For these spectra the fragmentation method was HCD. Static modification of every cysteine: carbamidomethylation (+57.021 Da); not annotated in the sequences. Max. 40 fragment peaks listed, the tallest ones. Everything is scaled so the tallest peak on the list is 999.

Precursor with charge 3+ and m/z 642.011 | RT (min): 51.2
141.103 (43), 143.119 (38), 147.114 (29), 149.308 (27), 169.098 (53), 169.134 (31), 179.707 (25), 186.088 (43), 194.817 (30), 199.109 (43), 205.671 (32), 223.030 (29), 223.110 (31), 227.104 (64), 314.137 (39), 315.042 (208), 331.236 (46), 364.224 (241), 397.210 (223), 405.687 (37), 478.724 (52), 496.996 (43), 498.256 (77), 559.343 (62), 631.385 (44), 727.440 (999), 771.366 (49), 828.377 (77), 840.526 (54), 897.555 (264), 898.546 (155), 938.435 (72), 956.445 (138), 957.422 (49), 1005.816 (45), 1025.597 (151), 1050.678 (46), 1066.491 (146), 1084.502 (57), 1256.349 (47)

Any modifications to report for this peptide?
No, none to report.

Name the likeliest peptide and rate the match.
PESLASGEGAGAGLPALDLAK
Probability correct: 99%

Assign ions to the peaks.
| m/z | ion |
|---|---|
| 141.10 | internal PA-CO |
| 147.11 | y(1) |
| 169.10 | internal PA |
| 186.09 | internal GAG |
| 199.11 | a(2) |
| 227.10 | b(2) |
| 314.14 | b(3) |
| 331.24 | y(3) |
| 364.22 | y(7)²⁺ |
| 397.21 | internal PALD |
| 498.26 | b(5) |
| 559.34 | y(5) |
| 727.44 | y(7) |
| 771.37 | b(8) |
| 828.38 | b(9) |
| 840.53 | y(8) |
| 897.56 | y(9) |
| 938.44 | b(11)-H2O |
| 956.45 | b(11) |
| 1025.60 | y(11) |
| 1066.49 | b(13)-H2O |
| 1084.50 | b(13) |

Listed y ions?
y1, y3, y5, y7, y8, y9 and y11.

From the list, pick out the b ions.
b2, b3, b5, b8, b9, b11 and b13.

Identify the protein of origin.
Putative hydrolase DDAH2 (DDAH2, O95865), residues 20 to 40.

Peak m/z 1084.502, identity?
The signal at m/z 1084.502 is annotated b(13): the first 13 residues (PESLASGEGAGAG), charge 1+.